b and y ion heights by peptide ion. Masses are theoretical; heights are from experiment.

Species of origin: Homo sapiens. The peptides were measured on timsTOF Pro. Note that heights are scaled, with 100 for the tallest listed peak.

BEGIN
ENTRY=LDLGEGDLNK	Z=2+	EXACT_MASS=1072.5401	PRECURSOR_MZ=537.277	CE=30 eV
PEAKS
{229.12, 100} "b2"
{261.16, 36} "y2"
{374.24, 71} "y3"
{546.29, 51} "y5"
{585.29, 69} "b6"
{675.33, 65} "y6"
{700.31, 81} "b7"
{732.35, 57} "y7"
{813.40, 49} "b8"
{845.44, 56} "y8"
{960.46, 55} "y9"
END

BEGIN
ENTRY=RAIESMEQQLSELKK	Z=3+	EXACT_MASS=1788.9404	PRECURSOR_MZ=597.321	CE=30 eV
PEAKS
{275.21, 39} "y2"
{341.23, 19} "b3"
{359.23, 28} "y6²⁺"
{388.29, 19} "y3"
{409.20, 38} "b7²⁺"
{423.26, 28} "y7²⁺"
{470.27, 42} "b4"
{487.29, 74} "y8²⁺"
{517.33, 33} "y4"
{551.81, 27} "y9²⁺"
{557.30, 99} "b5"
{604.37, 45} "y5"
{688.34, 100} "b6"
{717.45, 42} "y6"
{725.37, 12} "y12²⁺"
{781.91, 27} "y13²⁺"
{817.39, 46} "b7"
{845.51, 44} "y7"
{945.45, 24} "b8"
{973.57, 13} "y8"
{1073.50, 21} "b9"
END

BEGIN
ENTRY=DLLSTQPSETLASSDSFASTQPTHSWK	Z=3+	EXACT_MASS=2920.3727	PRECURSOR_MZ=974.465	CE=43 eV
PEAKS
{229.12, 83} "b2"
{333.19, 45} "y2"
{342.20, 100} "b3"
{378.20, 35} "y6²⁺"
{420.22, 35} "y3"
{429.23, 54} "b4"
{530.28, 6} "b5"
{536.26, 39} "y9²⁺"
{557.28, 23} "y4"
{571.78, 44} "y10²⁺"
{658.33, 58} "y5"
{658.34, 31} "b6"
{755.38, 73} "y6"
{755.39, 27} "b7"
{833.38, 26} "y15²⁺"
{868.90, 45} "y16²⁺"
{883.44, 29} "y7"
{975.96, 24} "y18²⁺"
{984.49, 14} "y8"
{1071.52, 14} "y9"
{1072.52, 45} "b10"
{1084.00, 13} "y20²⁺"
{1132.53, 35} "y21²⁺"
{1142.56, 20} "y10"
{1196.56, 87} "y22²⁺"
{1247.08, 38} "y23²⁺"
{1290.60, 40} "y24²⁺"
{1347.14, 16} "y25²⁺"
END

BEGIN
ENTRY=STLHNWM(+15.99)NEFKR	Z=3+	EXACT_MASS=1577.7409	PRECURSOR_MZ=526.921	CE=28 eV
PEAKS
{303.21, 23} "y2"
{347.19, 16} "y5²⁺"
{420.71, 46} "y6²⁺"
{439.23, 40} "b4"
{443.70, 34} "b7²⁺"
{450.28, 78} "y3"
{553.27, 45} "b5"
{570.77, 35} "y8²⁺"
{579.32, 58} "y4"
{639.30, 54} "y9²⁺"
{693.37, 100} "y5"
{695.84, 35} "y10²⁺"
{739.35, 40} "b6"
{746.36, 41} "y11²⁺"
{840.40, 23} "y6"
{886.39, 29} "b7"
{1026.48, 39} "y7"
{1140.53, 15} "y8"
END

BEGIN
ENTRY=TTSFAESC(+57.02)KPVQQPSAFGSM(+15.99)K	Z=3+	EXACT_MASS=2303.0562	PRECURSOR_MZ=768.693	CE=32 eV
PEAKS
{290.13, 49} "b3"
{294.15, 47} "y2"
{381.18, 21} "y3"
{420.70, 50} "y8²⁺"
{437.20, 17} "b4"
{484.73, 36} "y9²⁺"
{508.24, 27} "b5"
{548.76, 42} "y10²⁺"
{585.27, 52} "y5"
{637.28, 39} "b6"
{646.82, 36} "y12²⁺"
{656.31, 8} "y6"
{668.81, 42} "b12²⁺"
{710.87, 66} "y13²⁺"
{732.84, 34} "b13²⁺"
{743.34, 31} "y7"
{790.88, 28} "y14²⁺"
{824.89, 19} "b15²⁺"
{834.40, 47} "y15²⁺"
{840.39, 68} "y8"
{898.92, 75} "y16²⁺"
{934.44, 55} "y17²⁺"
{968.45, 17} "y9"
{1007.97, 31} "y18²⁺"
{1012.44, 10} "b9"
{1051.49, 100} "y19²⁺"
{1096.51, 20} "y10"
{1464.68, 17} "b13"
END

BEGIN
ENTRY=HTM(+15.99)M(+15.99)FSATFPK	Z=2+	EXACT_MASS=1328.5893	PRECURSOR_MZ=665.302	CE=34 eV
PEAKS
{239.11, 65} "b2"
{244.17, 100} "y2"
{386.15, 46} "b3"
{391.23, 47} "y3"
{492.28, 18} "y4"
{533.18, 25} "b4"
{563.32, 21} "y5"
{650.35, 45} "y6"
{680.25, 36} "b5"
{767.29, 7} "b6"
{797.42, 41} "y7"
{838.32, 26} "b7"
{939.37, 53} "b8"
{944.45, 26} "y8"
{1086.44, 48} "b9"
{1091.49, 41} "y9"
{1192.54, 26} "y10"
END

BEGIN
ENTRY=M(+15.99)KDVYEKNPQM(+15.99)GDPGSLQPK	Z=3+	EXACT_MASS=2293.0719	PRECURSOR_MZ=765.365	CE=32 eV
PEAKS
{244.17, 44} "y2"
{276.14, 15} "b2"
{490.23, 27} "b4"
{625.30, 100} "b10²⁺"
{635.81, 15} "y12²⁺"
{726.41, 34} "y7"
{782.34, 24} "b6"
{898.46, 15} "y9"
{905.39, 22} "b16²⁺"
{910.43, 36} "b7"
{952.46, 35} "y17²⁺"
{1009.98, 47} "y18²⁺"
{1024.48, 27} "b8"
END

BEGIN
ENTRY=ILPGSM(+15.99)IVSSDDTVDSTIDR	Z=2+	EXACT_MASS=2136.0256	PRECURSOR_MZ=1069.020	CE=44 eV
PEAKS
{403.23, 54} "y3"
{504.28, 54} "y4"
{591.31, 64} "y5"
{615.32, 79} "b6"
{706.34, 39} "y6"
{728.40, 100} "b7"
{805.41, 11} "y7"
{827.47, 39} "b8"
{906.45, 26} "y8"
{1223.54, 58} "y11"
{1310.57, 42} "y12"
{1546.73, 12} "b15"
END

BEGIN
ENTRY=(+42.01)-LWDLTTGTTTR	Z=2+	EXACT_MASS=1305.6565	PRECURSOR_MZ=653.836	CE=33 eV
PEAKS
{342.18, 44} "b2"
{377.21, 69} "y3"
{457.21, 100} "b3"
{478.26, 41} "y4"
{535.28, 87} "y5"
{570.29, 7} "b4"
{636.33, 34} "y6"
{671.34, 50} "b5"
{737.38, 87} "y7"
{850.46, 41} "y8"
{930.46, 49} "b8"
{965.49, 39} "y9"
{1151.57, 7} "y10"
END